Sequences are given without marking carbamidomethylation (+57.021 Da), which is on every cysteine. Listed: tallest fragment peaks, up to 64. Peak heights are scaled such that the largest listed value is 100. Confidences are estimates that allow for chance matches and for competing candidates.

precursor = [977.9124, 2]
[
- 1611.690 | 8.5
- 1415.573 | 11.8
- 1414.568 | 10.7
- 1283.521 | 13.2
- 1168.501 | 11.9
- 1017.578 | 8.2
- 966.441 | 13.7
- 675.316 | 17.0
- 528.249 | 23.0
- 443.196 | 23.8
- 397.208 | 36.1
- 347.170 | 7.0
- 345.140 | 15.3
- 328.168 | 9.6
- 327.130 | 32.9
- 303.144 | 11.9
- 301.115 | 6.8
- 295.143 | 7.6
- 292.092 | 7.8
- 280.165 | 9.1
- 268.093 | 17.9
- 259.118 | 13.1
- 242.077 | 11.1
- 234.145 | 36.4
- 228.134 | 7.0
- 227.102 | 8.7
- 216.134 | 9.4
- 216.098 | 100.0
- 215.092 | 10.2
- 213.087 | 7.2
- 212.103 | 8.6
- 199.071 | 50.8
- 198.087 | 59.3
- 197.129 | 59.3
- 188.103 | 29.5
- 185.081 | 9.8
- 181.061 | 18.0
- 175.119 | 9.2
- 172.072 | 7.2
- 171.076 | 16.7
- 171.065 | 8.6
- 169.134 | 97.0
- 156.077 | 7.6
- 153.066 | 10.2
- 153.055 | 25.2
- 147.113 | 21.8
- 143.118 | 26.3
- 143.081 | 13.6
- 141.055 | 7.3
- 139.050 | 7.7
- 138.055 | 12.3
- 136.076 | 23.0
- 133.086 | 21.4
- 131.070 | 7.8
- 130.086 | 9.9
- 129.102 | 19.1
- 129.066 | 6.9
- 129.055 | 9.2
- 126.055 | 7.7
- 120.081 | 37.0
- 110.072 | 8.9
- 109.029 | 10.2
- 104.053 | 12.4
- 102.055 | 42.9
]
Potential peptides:
1) NTEPVMDSDGSFFMYSK (secure)
Monoisotopic mass: 1953.8125 Da | Precursor error: -1.1 ppm | Intensity explained: 69% | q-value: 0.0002 | Precursor neutral mass: 1953.810 Da
Fragment matches: {"y1": 147.113, "y2": 234.145, "y3": 397.208, "y4": 528.249, "y5": 675.316, "y8": 966.441, "y10": 1168.501, "y11": 1283.521, "y12": 1414.568, "b2": 216.098, "b3": 345.140, "y1-H2O": 129.102, "y1-NH3": 130.086, "y2-H2O": 216.134, "b2-H2O": 198.087, "b2-NH3": 199.071, "b3-H2O": 327.130, "a2": 188.103, "internal PV-CO": 169.134, "internal PV": 197.129, "internal EP": 227.102, "internal FF": 295.143, "internal PVM": 328.168, "internal PVMD": 443.196, "imm. E": 102.055, "imm. M": 104.053, "imm. F": 120.081, "imm. Y": 136.076, "y12 13C": 1415.573}

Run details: The sample is from Rattus norvegicus. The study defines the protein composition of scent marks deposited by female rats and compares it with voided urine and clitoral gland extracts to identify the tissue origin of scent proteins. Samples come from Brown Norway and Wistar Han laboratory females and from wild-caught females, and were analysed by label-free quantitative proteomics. Sample details: method: nanoLC-MS/MS, data-dependent acquisition, label-free. Proteolysis: trypsin.